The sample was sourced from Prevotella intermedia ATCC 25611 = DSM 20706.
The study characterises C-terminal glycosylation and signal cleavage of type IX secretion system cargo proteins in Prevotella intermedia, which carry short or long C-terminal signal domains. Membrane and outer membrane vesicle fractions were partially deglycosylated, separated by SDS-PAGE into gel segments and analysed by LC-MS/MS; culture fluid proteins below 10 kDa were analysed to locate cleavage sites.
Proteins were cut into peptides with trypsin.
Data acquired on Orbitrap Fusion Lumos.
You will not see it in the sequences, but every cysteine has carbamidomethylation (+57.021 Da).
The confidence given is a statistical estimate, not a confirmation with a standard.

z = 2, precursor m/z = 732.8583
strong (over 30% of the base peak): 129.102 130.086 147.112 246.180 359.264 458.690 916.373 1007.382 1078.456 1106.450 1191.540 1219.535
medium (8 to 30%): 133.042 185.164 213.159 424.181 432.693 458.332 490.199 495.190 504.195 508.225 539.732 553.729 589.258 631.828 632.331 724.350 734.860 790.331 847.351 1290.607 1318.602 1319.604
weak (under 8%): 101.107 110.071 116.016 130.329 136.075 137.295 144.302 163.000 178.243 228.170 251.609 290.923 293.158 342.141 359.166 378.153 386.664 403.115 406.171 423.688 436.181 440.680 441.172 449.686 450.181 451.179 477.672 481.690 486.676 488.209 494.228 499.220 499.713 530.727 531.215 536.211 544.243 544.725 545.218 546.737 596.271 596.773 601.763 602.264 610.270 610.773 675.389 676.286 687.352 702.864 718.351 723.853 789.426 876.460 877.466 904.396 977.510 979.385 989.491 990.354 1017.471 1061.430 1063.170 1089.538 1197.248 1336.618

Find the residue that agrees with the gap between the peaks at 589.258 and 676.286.
The residue matching the gap of 87.028 is serine (S), residue mass 87.032.

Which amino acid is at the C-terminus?
Residue: lysine (K).

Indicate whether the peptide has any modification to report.
Nope.

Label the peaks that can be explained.
- y1 +K, 147.11
- y2 +V, 246.18
- y3 +L, 359.26
- y4 +V, 458.33
- y6 +GC, 675.39
- y7 +N, 789.43
- y8 +S, 876.46
- y9 +T, 977.51
- y11^2 +RE, 631.83
- b3 +SDR, 359.17
- b4 +E, 488.21
- b5 +T, 589.26
- b6 +S, 676.29
- b7 +N, 790.33
- b8 +G, 847.35
- b8^2, 424.18
- b9 +C, 1007.38
- b9^2, 504.20
- b10 +V, 1106.45
- b10^2, 553.73
- b11 +L, 1219.54
- b11^2, 610.27
- b12 +V, 1318.60
- y1-18, 129.10
- y1-17, 130.09
- y2-18, 228.17
- b3-17, 342.14
- b7-18^2, 386.66
- b9-17, 990.35
- b9-18^2, 495.19
- b10-18^2, 544.73
- b10-17^2, 545.22
- b11-17^2, 601.76
- a9, 979.39
- a10, 1078.46
- a11, 1191.54
- a12, 1290.61
- p-18^2, 723.85
- p-17^2, 724.35
- VL-28 internal, 185.16
- VL internal, 213.16
- Imm-K, 101.11
- Imm-C(cam), 133.04
- b11-17^2 isotope, 602.26
- b11^2 isotope, 610.77
- y11^2 isotope, 632.33
- b12 isotope, 1319.60

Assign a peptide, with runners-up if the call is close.
SDRETSNGCVLVK [99%]